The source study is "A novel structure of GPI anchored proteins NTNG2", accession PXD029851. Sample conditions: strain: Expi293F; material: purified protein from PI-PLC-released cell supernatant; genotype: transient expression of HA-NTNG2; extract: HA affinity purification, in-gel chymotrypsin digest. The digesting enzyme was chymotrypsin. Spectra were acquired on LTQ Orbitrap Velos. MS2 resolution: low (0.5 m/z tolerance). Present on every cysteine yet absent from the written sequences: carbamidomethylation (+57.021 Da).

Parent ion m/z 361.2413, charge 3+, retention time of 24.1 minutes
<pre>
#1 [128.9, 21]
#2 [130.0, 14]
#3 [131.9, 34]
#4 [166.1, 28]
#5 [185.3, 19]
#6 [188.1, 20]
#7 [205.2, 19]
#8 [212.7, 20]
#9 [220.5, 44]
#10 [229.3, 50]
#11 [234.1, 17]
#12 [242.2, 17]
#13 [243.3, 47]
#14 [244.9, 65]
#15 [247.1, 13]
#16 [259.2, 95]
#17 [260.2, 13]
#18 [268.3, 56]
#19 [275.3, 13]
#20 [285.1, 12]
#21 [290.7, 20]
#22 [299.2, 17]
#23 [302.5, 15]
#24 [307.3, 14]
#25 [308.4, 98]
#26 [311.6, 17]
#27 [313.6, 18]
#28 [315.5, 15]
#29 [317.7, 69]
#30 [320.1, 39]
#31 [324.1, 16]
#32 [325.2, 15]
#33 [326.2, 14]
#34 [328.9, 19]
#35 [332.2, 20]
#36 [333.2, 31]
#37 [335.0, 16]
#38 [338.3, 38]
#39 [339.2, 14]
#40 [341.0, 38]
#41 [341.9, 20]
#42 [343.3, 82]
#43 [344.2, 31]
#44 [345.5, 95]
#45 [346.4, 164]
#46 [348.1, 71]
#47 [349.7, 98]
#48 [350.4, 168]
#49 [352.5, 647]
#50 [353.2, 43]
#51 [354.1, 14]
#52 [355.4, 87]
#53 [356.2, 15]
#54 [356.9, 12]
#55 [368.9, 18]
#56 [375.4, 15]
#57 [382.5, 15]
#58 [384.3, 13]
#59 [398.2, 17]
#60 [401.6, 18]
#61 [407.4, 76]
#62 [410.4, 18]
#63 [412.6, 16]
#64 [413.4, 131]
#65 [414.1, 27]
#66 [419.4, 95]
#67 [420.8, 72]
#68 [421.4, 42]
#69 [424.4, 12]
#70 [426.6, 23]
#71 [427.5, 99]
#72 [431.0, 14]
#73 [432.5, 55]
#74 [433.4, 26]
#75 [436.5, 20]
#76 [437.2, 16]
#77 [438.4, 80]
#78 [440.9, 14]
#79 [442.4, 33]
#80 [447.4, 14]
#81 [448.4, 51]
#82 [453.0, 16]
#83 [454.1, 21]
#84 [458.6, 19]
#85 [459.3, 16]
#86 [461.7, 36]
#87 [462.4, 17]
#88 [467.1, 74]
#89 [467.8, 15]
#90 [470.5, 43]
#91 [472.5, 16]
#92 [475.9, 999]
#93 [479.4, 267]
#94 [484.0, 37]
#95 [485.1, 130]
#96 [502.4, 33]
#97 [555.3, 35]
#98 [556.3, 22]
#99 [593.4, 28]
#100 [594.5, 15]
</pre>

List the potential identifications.
LKPIQRTIL
Conf.: near certain, 99%

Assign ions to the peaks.
346.4 y3 | 355.4 precursor-18^3+ | 419.4 b7^2+ | 475.9 b8^2+ | 485.1 y8^2+ | 502.4 y4